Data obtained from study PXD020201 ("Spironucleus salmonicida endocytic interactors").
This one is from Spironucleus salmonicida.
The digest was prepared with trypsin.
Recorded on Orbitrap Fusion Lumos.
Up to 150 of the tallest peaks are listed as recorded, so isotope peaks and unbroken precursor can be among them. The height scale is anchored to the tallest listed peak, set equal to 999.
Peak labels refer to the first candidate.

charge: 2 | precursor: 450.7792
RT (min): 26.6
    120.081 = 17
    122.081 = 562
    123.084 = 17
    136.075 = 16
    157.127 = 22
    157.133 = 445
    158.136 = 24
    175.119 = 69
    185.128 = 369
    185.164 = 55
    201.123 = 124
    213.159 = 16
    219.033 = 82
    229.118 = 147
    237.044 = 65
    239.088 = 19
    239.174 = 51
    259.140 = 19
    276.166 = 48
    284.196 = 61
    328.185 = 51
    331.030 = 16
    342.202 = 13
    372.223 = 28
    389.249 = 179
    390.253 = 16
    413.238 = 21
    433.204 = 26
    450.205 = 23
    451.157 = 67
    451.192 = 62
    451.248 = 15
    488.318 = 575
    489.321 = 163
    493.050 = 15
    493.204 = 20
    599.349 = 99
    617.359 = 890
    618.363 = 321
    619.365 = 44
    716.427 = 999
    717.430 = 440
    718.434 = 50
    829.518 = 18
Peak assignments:
  175.119 y1
  276.166 y2
  389.249 y3
  488.318 y4
  617.359 y5
  716.427 y6
  829.518 y7
  185.128 b2
  284.196 b3
  413.238 b4
  259.140 y2-NH3
  372.223 y3-NH3
  599.349 y5-H2O
  157.133 a2
  185.164 internal LV-CO
  201.123 internal VE-CO
  213.159 internal LV
  229.118 internal VE
  328.185 internal VEV
  342.202 internal LVE
  158.136 a2 13C
  390.253 y3 13C
  489.321 y4 13C
  618.363 y5 13C
  619.365 y5 13C2
  717.430 y6 13C
  718.434 y6 13C2
Shortlist:
  ALVEVLTR (very strong, 99%)
PTMs: none
Error: -0.2 ppm
Residues the ladder does not order: none